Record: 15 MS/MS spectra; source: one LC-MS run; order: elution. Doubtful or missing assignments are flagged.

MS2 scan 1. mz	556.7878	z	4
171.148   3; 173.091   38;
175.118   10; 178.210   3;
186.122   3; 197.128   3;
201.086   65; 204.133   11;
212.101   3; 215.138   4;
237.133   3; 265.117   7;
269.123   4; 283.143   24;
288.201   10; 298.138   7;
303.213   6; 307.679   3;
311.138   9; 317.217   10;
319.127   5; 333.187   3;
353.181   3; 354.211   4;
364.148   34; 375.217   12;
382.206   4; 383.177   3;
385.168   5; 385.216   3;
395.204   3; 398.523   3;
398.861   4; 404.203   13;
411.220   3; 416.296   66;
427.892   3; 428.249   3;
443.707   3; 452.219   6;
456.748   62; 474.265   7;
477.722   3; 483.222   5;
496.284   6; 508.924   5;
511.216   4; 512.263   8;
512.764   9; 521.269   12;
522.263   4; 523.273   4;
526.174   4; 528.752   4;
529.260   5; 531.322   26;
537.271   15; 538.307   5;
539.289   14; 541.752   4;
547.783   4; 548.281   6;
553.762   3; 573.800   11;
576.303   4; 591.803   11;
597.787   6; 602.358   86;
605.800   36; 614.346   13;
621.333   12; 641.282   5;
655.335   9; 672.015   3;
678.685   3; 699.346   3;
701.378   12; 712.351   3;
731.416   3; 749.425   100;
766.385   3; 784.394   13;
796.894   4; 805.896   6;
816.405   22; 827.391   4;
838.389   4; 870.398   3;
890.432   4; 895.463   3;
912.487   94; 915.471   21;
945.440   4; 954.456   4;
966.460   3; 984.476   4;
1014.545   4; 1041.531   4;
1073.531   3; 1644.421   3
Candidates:
* KQIM[Oxidation]RDN[Deamidated]GIHVVDSPAEIGK	very likely, 95%
* KQ[Deamidated]IM[Oxidation]RDNGIHVVDSPAEIGK	long shot, 5%
Precursor error: -4.3 ppm
Explained intensity: 18%
Protein match: Succinate--CoA ligase [ADP-forming] subunit alpha (sucD, A5FFV4)
Stretches of unproven order: Q2-N7, G8-I9, P15-E17, G19-K20
Annotated peaks under the best match: 204.133 = y2, 317.217 = y3, 614.346 = y6, 307.679 = y6²⁺, 701.378 = y7, 816.405 = y8, 915.471 = y9, 1014.545 = y10, 576.303 = y11²⁺, 699.346 = y19³⁺, 452.219 = b7²⁺, 1073.531 = b9, 537.271 = b9²⁺, 605.800 = b10²⁺, 404.203 = b10³⁺, 655.335 = b11²⁺, 805.896 = b14²⁺, 954.456 = b17²⁺, 186.122 = y2-H2O, 428.249 = y4-H2O, 443.707 = b7-NH3²⁺, 528.752 = b9-NH3²⁺, 796.894 = b14-H2O²⁺

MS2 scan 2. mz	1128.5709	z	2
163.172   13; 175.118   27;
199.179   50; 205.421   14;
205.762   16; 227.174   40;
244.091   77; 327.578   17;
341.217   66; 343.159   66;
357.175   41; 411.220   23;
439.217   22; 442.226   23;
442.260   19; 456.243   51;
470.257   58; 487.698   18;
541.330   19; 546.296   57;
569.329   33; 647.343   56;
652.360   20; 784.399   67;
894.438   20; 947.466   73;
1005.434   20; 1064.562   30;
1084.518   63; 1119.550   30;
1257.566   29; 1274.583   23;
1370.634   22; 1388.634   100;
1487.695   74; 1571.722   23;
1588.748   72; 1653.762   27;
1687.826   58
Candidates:
* IINEVVTVNW[Trp->Kynurenin]HYHTSGLNR	very likely, 90%
Precursor error: -7.7 ppm
Explained intensity: 83%
Protein match: Response regulator receiver protein (Fjoh_2317, A5FHH6)
Stretches of unproven order: S15-N18
Annotated peaks: 175.118 = y1, 546.296 = y5, 647.343 = y6, 784.399 = y7, 947.466 = y8, 1084.518 = y9, 1274.583 = y10, 1388.634 = y11, 1487.695 = y12, 1588.748 = y13, 1687.826 = y14, 227.174 = b2, 341.217 = b3, 470.257 = b4, 569.329 = b5, 1257.566 = y10-NH3, 1370.634 = y11-H2O, 1571.722 = y13-NH3, 199.179 = a2, 442.260 = a4, 541.330 = a5, 244.091 = int NE, 343.159 = int NEV, 357.175 = int INE, 442.226 = int NEVV, 456.243 = int INEV

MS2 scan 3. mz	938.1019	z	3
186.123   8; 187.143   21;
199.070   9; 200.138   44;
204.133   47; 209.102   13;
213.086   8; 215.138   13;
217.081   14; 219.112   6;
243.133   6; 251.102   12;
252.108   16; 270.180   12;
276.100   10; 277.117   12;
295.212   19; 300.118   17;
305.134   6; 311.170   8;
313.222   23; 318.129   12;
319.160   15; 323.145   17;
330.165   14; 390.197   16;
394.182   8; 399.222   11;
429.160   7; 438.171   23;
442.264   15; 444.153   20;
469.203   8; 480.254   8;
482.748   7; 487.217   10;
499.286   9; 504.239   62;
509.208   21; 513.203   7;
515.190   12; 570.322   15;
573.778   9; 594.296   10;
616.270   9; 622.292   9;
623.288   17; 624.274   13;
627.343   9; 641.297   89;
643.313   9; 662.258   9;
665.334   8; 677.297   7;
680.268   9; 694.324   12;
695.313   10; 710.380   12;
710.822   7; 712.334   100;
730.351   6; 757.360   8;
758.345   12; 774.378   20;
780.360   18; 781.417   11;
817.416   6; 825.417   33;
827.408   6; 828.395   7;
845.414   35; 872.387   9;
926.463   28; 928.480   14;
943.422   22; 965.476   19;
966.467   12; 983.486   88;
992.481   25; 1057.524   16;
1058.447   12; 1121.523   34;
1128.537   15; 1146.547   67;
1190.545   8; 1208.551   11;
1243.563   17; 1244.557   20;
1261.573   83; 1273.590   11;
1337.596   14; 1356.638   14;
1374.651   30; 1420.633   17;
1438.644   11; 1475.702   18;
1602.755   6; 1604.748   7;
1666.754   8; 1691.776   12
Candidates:
* AKIEGAGM[Oxidation]AFESETIDYGTIAHNADGK	near certain, 99%
Precursor error: -6.5 ppm
Explained intensity: 83%
Protein match: DUF1573 domain-containing protein (Fjoh_1722, A5FJ62)
Stretches of unproven order: A1-K2, G26-K27
Annotated peaks: 204.133 = y2, 319.160 = y3, 390.197 = y4, 504.239 = y5, 641.297 = y6, 712.334 = y7, 825.417 = y8, 926.463 = y9, 983.486 = y10, 1146.547 = y11, 573.778 = y11²⁺, 1261.573 = y12, 1374.651 = y13, 1475.702 = y14, 1604.748 = y15, 1691.776 = y16, 200.138 = b2, 313.222 = b3, 442.264 = b4, 499.286 = b5, 570.322 = b6, 627.343 = b7, 774.378 = b8, 845.414 = b9, 992.481 = b10, 1121.523 = b11, 1208.551 = b12, 1337.596 = b13, 1438.644 = b14, 1666.754 = b16, 186.123 = y2-H2O, 487.217 = y5-NH3, 623.288 = y6-H2O, 624.274 = y6-NH3, 694.324 = y7-H2O, 695.313 = y7-NH3, 965.476 = y10-H2O, 966.467 = y10-NH3, 1128.537 = y11-H2O, 1243.563 = y12-H2O, 1244.557 = y12-NH3, 622.292 = y12-H2O²⁺, 1356.638 = y13-H2O, 295.212 = b3-H2O, 710.380 = b8-CH4SO, 781.417 = b9-CH4SO, 827.408 = b9-H2O, 828.395 = b9-NH3, 928.480 = b10-CH4SO, 1057.524 = b11-CH4SO, 1190.545 = b12-H2O, 1420.633 = b14-H2O, 710.822 = b14-H2O²⁺, 1602.755 = b16-CH4SO, 817.416 = a9, 187.143 = int TI-CO, 199.070 = int ES-H2O, 209.102 = int AH, 215.138 = int TI, 217.081 = int ES, 219.112 = int AF, 243.133 = int IE, 252.108 = int HN, 276.100 = int AGM[Oxidation], 277.117 = int FE, 300.118 = int SET-H2O, 318.129 = int SET, 323.145 = int AHN, 330.165 = int TID, 394.182 = int AHNA, 438.171 = int HNAD

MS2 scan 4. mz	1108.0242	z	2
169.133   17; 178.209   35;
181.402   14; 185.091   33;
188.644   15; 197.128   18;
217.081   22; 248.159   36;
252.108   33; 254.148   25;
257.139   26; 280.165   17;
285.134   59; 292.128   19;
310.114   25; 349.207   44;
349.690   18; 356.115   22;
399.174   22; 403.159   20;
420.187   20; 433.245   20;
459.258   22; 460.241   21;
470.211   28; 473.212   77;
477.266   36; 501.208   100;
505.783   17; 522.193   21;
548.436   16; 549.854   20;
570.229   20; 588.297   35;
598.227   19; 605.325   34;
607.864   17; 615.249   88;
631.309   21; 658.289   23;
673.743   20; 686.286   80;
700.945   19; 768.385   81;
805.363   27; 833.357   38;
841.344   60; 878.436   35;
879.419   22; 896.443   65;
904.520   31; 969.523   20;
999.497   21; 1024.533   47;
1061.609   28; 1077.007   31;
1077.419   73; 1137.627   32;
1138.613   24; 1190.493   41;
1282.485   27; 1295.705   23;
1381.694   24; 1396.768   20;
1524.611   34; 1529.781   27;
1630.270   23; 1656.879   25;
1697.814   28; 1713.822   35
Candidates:
* TDFHNAFEDLKQYQQTTK picked at isotope +1	near certain, 99%
Explained intensity: 62%
Protein match: Anthranilate synthase component I and chorismate binding protein (Fjoh_2137, A5FI14)
Stretches of unproven order: T1-D2, F3-H4, E8-D9, T17-K18
Annotated peaks: 248.159 = y2, 349.207 = y3, 477.266 = y4, 605.325 = y5, 768.385 = y6, 896.443 = y7, 1024.533 = y8, 1137.627 = y9, 1381.694 = y11, 1713.822 = y14, 999.497 = y16²⁺, 217.081 = b2, 501.208 = b4, 615.249 = b5, 686.286 = b6, 833.357 = b7, 1077.419 = b9, 1190.493 = b10, 805.363 = b13²⁺, 459.258 = y4-H2O, 460.241 = y4-NH3, 588.297 = y5-NH3, 878.436 = y7-H2O, 879.419 = y7-NH3, 598.227 = b5-NH3, 473.212 = a4, 658.289 = a6, 252.108 = int HN, 257.139 = int FH-CO, 285.134 = int FH, 292.128 = int QY, 399.174 = int FHN, 420.187 = int QYQ, 470.211 = int FHNA

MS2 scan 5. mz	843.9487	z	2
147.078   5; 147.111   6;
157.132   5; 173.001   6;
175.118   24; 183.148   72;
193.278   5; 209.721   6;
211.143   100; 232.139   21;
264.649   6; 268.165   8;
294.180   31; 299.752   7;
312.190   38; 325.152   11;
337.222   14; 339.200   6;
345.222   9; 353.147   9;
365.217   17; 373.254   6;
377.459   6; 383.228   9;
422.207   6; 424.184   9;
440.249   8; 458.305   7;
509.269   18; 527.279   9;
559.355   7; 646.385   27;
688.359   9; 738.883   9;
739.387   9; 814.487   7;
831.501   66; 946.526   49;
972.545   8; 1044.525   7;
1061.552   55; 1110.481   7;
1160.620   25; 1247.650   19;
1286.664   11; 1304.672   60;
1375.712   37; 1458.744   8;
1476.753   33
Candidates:
* [Delta:H(2)C(2)]-IATAGSVDDGKSTLIGR	very likely, 90%
Precursor error: -7.1 ppm
Explained intensity: 85%
Protein match: sulfate adenylyltransferase (Fjoh_1503, A5FJT5)
Stretches of unproven order: I1-A2, G10-K11
Annotated peaks: 175.118 = y1, 232.139 = y2, 345.222 = y3, 458.305 = y4, 559.355 = y5, 646.385 = y6, 831.501 = y8, 946.526 = y9, 1061.552 = y10, 1160.620 = y11, 1247.650 = y12, 1304.672 = y13, 1375.712 = y14, 688.359 = y14²⁺, 1476.753 = y15, 738.883 = y15²⁺, 211.143 = b2, 312.190 = b3, 383.228 = b4, 440.249 = b5, 527.279 = b6, 1044.525 = y10-NH3, 1286.664 = y13-H2O, 1458.744 = y15-H2O, 294.180 = b3-H2O, 365.217 = b4-H2O, 509.269 = b6-H2O, 183.148 = a2, 739.387 = y15²⁺ 13C

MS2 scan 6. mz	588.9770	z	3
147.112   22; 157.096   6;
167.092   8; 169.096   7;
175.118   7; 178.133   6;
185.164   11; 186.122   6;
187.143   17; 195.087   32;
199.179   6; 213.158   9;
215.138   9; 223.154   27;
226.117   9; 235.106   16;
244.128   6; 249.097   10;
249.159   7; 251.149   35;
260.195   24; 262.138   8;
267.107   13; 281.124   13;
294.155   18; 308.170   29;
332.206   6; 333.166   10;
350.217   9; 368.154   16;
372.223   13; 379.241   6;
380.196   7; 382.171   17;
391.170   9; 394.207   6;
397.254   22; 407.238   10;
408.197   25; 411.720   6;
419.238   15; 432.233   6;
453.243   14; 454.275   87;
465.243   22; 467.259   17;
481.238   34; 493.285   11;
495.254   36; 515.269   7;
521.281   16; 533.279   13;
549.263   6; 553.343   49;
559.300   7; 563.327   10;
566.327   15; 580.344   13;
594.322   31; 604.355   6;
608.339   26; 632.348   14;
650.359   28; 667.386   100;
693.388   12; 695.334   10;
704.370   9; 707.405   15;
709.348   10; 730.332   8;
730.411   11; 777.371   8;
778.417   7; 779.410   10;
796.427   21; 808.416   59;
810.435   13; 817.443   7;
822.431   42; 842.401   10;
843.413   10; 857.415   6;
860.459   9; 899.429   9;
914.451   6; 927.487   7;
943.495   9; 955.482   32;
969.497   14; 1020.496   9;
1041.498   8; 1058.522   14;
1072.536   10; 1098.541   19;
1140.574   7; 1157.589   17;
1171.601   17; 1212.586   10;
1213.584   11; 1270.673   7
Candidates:
* LTE[Methyl]HIVDFENVGHLK	very likely, 90%
Precursor error: -6.5 ppm
Explained intensity: 50%
Protein match: NAD(P)-binding domain-containing protein (Fjoh_3938, A5FCX2)
Stretches of unproven order: L1-T2
Annotated peaks: 147.112 = y1, 260.195 = y2, 397.254 = y3, 454.275 = y4, 553.343 = y5, 667.386 = y6, 796.427 = y7, 943.495 = y8, 1058.522 = y9, 1157.589 = y10, 1270.673 = y11, 704.370 = y12²⁺, 215.138 = b2, 495.254 = b4, 608.339 = b5, 707.405 = b6, 822.431 = b7, 411.720 = b7²⁺, 969.497 = b8, 1098.541 = b9, 1212.586 = b10, 379.241 = y3-H2O, 650.359 = y6-NH3, 778.417 = y7-H2O, 1041.498 = y9-NH3, 187.143 = a2, 467.259 = a4, 580.344 = a5, 294.155 = int VGH, 308.170 = int GHL, 350.217 = int HIV, 382.171 = int TE[Methyl]H, 394.207 = int E[Methyl]HI, 407.238 = int VGHL, 408.197 = int NVGH, 465.243 = int HIVD, 1213.584 = b10 13C

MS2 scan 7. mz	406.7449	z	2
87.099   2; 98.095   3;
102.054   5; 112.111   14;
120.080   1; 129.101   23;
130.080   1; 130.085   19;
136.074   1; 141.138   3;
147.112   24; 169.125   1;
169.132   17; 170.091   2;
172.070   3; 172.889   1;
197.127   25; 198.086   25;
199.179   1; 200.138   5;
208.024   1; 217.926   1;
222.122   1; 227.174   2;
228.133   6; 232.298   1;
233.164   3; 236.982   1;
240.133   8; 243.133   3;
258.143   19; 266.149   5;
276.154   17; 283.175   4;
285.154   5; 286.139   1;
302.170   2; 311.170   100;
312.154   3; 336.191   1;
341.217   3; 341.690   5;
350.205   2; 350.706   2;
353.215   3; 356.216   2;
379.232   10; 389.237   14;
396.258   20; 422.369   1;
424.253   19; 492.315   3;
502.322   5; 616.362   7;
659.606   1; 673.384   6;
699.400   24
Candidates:
* [Delta:H(2)C(2)]-IGNLLEK	very likely, 90%
Precursor error: -6.3 ppm
Explained intensity: 75%
Protein match: TPR repeat-containing protein (Fjoh_0488, A5FMN9)
Stretches of unproven order: none
Annotated peaks: 147.112 = y1, 276.154 = y2, 389.237 = y3, 502.322 = y4, 616.362 = y5, 673.384 = y6, 197.127 = b2, 311.170 = b3, 424.253 = b4, 129.101 = y1-H2O, 130.085 = y1-NH3, 258.143 = y2-H2O, 112.111 = a1, 169.132 = a2, 283.175 = a3, 396.258 = a4, 172.070 = int GN, 199.179 = int LL-CO, 200.138 = int NL-CO, 227.174 = int LL, 228.133 = int NL, 243.133 = int LE, 285.154 = int GNL, 341.217 = int NLL, 356.216 = int LLE, 102.054 = immonium E

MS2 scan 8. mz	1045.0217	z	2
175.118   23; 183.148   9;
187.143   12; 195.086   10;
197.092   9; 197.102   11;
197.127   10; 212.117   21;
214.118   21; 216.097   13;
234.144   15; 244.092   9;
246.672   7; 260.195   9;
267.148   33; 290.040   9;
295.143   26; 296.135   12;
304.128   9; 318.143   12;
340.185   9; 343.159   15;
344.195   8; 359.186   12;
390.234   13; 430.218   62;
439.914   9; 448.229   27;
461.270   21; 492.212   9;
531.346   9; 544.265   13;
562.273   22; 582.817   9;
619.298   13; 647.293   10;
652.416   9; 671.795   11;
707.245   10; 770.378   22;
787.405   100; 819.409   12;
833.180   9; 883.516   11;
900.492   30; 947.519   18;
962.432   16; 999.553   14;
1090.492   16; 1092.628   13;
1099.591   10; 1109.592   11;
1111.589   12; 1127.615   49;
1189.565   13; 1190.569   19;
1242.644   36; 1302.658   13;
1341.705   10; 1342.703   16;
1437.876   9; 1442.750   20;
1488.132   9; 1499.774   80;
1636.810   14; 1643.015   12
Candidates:
* FFASHGTVDQVIPIEW[Oxidation]AR	likely, 75%
Annotated peaks: 175.118 = y1, 448.229 = y3, 787.405 = y6, 900.492 = y7, 999.553 = y8, 1127.615 = y9, 1242.644 = y10, 1341.705 = y11, 1442.750 = y12, 1499.774 = y13, 295.143 = b2, 647.293 = b6, 962.432 = b9, 1090.492 = b10, 1189.565 = b11, 1302.658 = b12, 430.218 = y3-H2O, 770.378 = y6-NH3, 1109.592 = y9-H2O, 267.148 = a2, 619.298 = a6, 195.086 = int HG, 216.097 = int DQ-CO, 244.092 = int DQ, 296.135 = int ASH, 340.185 = int PIE, 343.159 = int VDQ, 1190.569 = b11 13C, 1342.703 = y11 13C

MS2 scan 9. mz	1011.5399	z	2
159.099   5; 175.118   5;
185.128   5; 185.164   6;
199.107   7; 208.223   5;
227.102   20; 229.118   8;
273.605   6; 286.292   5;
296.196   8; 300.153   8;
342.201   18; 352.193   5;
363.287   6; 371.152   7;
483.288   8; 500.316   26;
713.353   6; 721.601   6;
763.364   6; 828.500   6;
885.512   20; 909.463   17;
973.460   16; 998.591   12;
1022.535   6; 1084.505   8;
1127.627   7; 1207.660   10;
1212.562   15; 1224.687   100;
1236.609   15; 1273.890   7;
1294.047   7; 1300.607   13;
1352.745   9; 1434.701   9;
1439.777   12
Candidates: no peptide assigned

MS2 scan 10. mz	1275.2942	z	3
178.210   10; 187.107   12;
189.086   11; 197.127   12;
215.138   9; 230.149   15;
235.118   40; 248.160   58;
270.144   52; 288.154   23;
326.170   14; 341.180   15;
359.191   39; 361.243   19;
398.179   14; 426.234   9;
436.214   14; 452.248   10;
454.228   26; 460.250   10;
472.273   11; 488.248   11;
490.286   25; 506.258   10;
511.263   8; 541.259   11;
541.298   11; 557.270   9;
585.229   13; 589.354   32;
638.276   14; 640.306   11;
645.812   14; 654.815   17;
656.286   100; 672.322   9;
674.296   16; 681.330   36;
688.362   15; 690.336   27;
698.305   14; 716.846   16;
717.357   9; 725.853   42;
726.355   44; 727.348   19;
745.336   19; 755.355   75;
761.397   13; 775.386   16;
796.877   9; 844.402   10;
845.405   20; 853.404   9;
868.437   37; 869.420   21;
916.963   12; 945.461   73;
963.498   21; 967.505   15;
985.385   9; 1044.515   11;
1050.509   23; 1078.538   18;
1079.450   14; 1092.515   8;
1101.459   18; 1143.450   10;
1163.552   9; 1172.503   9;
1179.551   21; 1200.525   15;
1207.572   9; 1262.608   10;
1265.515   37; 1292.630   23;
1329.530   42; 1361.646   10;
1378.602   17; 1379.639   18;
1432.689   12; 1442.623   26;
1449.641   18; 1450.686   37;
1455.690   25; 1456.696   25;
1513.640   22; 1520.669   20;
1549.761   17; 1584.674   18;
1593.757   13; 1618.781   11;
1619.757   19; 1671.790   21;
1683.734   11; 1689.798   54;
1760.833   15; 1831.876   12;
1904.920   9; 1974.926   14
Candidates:
* TSVAFSLKEDETAAVSTIAAAAPHYLESW[Oxidation]GDVEITK	likely, 75%
Annotated peaks: 248.160 = y2, 361.243 = y3, 490.286 = y4, 589.354 = y5, 761.397 = y7, 1050.509 = y9, 1179.551 = y10, 1292.630 = y11, 1455.690 = y12, 796.877 = y13²⁺, 1689.798 = y14, 845.405 = y14²⁺, 1760.833 = y15, 1831.876 = y16, 189.086 = b2, 288.154 = b3, 359.191 = b4, 506.258 = b5, 963.498 = b9, 1078.538 = b10, 1207.572 = b11, 654.815 = b12²⁺, 690.336 = b13²⁺, 1450.686 = b14, 725.853 = b14²⁺, 1549.761 = b15, 775.386 = b15²⁺, 869.420 = b17²⁺, 230.149 = y2-H2O, 472.273 = y4-H2O, 945.461 = y8-H2O, 1671.790 = y14-H2O, 270.144 = b3-H2O, 341.180 = b4-H2O, 488.248 = b5-H2O, 688.362 = b7-H2O, 645.812 = b12-H2O²⁺, 1361.646 = b13-H2O, 681.330 = b13-H2O²⁺, 1432.689 = b14-H2O, 716.846 = b14-H2O²⁺, 1618.781 = b16-H2O, 1619.757 = b16-NH3, 916.963 = b18-H2O²⁺, 1904.920 = b19-NH3, 187.107 = int SV, 197.127 = int TI-H2O, 215.138 = int TI, 235.118 = int PH, 398.179 = int PHY, 511.263 = int PHYL, 640.306 = int PHYLE, 726.355 = b14²⁺ 13C, 1456.696 = y12 13C

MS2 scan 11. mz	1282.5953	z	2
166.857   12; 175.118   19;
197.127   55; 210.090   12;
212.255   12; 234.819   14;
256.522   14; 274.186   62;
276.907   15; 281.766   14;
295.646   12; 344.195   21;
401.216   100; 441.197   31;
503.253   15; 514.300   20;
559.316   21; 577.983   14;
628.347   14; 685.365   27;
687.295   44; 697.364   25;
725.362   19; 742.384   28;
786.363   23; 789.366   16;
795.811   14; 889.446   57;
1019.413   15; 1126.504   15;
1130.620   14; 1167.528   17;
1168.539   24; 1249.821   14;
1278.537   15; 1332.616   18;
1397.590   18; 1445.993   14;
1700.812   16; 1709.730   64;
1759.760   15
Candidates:
* [Delta:H(2)C(2)]-LGFGLNGGIPTDNDYDWSLGGDVR	very likely, 90%
Precursor error: -8.5 ppm
Explained intensity: 55%
Protein match: Outer membrane protein beta-barrel domain-containing protein (Fjoh_5026, A5F9U1)
Stretches of unproven order: L1-G2, P10-D14, Y15-D16, W17-L19, G20-D22
Annotated peaks: 175.118 = y1, 274.186 = y2, 503.253 = y5, 889.446 = y8, 1167.528 = y10, 1709.730 = y15, 197.127 = b2, 344.195 = b3, 401.216 = b4, 514.300 = b5, 628.347 = b6, 685.365 = b7, 742.384 = b8, 725.362 = b8-NH3, 1168.539 = y10 13C

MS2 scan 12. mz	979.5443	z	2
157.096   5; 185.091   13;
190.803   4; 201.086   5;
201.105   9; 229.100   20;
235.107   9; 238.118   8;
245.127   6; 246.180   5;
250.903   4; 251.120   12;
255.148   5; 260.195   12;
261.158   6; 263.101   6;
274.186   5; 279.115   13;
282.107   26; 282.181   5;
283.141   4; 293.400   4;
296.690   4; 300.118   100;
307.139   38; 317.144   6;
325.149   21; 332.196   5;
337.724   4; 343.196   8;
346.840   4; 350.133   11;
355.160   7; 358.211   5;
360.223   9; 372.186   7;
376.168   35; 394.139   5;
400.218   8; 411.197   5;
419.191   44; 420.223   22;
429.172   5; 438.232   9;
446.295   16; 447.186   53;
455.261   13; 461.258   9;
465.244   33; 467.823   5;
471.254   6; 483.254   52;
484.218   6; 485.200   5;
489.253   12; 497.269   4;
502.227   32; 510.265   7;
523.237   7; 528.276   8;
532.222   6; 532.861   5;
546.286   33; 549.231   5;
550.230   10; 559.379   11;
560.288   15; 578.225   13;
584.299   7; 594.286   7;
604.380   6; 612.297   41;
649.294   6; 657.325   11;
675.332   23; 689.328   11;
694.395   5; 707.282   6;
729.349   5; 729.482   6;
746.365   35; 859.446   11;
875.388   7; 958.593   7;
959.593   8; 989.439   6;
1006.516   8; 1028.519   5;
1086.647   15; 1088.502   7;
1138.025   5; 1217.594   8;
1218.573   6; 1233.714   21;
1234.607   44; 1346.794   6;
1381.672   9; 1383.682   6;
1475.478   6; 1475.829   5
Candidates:
* N[Ammonia-loss]GSLKEIFGAGTAAVISVIK	toss-up, 45%
Annotated peaks: 260.195 = y2, 446.295 = y4, 559.379 = y5, 729.482 = y7, 958.593 = y10, 1086.647 = y12, 1233.714 = y13, 1346.794 = y14, 1475.829 = y15, 355.160 = b4, 483.254 = b5, 612.297 = b6, 465.244 = b5-H2O, 594.286 = b6-H2O, 455.261 = a5, 584.299 = a6, 959.593 = y10 13C

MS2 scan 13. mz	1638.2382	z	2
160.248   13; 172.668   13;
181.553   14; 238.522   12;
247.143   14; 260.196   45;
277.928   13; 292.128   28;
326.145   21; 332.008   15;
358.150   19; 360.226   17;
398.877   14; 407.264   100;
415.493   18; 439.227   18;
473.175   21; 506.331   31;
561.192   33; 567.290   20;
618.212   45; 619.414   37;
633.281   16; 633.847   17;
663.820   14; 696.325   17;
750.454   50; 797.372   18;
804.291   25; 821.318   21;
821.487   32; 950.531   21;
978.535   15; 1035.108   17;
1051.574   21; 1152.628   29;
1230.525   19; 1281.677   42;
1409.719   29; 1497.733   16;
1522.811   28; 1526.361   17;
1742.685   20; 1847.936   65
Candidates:
* GDYQNGWDTDQFPNNIQETTEAMLVFLK picked at isotope +1	toss-up, 55%
* GDYQNGWDTDQ[Deamidated]FPNNIQETTEAMLVFLK	long shot, 35%
* GDYQN[Deamidated]GWDTDQFPNNIQETTEAMLVFLK	long shot, 10%
Protein match: Xylose isomerase (xylA, A5FID3)
Annotated peaks under the best match: 260.196 = y2, 407.264 = y3, 506.331 = y4, 619.414 = y5, 750.454 = y6, 821.487 = y7, 950.531 = y8, 1051.574 = y9, 1152.628 = y10, 1281.677 = y11, 1409.719 = y12, 1522.811 = y13, 1847.936 = y16, 821.318 = b7, 561.192 = b5-NH3, 618.212 = b6-NH3, 804.291 = b7-NH3, 247.143 = int VF, 292.128 = int YQ, 326.145 = int PNN, 358.150 = int NGW, 360.226 = int LVF, 439.227 = int PNNI, 473.175 = int NGWD, 696.325 = int PNNIQE

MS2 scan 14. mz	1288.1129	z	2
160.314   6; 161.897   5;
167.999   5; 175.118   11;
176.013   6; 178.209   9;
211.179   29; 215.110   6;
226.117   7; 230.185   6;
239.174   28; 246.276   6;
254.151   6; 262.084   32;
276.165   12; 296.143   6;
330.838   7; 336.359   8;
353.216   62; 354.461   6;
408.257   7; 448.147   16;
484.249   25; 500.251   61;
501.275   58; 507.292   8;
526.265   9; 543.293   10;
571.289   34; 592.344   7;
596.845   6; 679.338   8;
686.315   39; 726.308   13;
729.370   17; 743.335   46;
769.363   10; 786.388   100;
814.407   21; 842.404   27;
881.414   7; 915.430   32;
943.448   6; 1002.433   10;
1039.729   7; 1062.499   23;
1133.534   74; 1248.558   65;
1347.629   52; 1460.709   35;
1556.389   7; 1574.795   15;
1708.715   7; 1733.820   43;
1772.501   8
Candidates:
* [Delta:H(2)C(2)]-VLNM[Oxidation]ADGVC[Carbamidomethyl]LLVDAFEGPMPQTR	very likely, 90%
Precursor error: -6.5 ppm
Explained intensity: 86%
Protein match: Large ribosomal subunit assembly factor BipA (bipA, A5FA32)
Stretches of unproven order: V1-L2, P18-M19, P20-Q21
Annotated peaks: 175.118 = y1, 276.165 = y2, 501.275 = y4, 729.370 = y6, 786.388 = y7, 915.430 = y8, 1062.499 = y9, 1133.534 = y10, 1248.558 = y11, 1347.629 = y12, 1460.709 = y13, 1733.820 = y15, 239.174 = b2, 353.216 = b3, 500.251 = b4, 571.289 = b5, 686.315 = b6, 743.335 = b7, 842.404 = b8, 1002.433 = b9, 484.249 = y4-NH3, 769.363 = y7-NH3, 507.292 = b5-CH4SO, 679.338 = b7-CH4SO, 726.308 = b7-NH3, 211.179 = a2, 543.293 = a5, 814.407 = a8, 226.117 = int PQ, 262.084 = int NM[Oxidation], 448.147 = int NM[Oxidation]AD

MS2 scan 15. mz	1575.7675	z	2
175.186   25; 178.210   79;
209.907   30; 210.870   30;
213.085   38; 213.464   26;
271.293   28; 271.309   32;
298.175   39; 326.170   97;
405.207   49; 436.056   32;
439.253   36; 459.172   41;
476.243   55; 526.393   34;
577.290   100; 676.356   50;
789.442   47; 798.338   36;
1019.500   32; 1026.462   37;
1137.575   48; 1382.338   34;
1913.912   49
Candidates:
* VDDEPDILEIVGYNLAQEGYQIVTASNGK	very likely, 90%
Precursor error: -6.3 ppm
Explained intensity: 51%
Protein match: Phosphate regulon transcriptional regulatory protein PhoB (Fjoh_0544, A5FMJ1)
Stretches of unproven order: V1-E4, P5-E9, I10-E18, G19-Q21, S26-K29
Annotated peaks: 405.207 = y4, 476.243 = y5, 577.290 = y6, 676.356 = y7, 789.442 = y8, 1137.575 = y11, 459.172 = b4, 1026.462 = b9, 326.170 = int PDI, 439.253 = int PDIL

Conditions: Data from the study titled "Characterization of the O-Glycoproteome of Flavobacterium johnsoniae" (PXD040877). The sample was sourced from Flavobacterium johnsoniae UW101. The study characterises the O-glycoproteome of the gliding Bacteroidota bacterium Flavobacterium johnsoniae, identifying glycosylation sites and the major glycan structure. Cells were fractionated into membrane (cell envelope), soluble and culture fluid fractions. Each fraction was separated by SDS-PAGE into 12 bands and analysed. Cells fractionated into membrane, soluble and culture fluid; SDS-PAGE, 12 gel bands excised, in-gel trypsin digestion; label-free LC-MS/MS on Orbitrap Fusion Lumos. The protein sample was treated with trypsin for digestion. Instrument used: Orbitrap Fusion Lumos.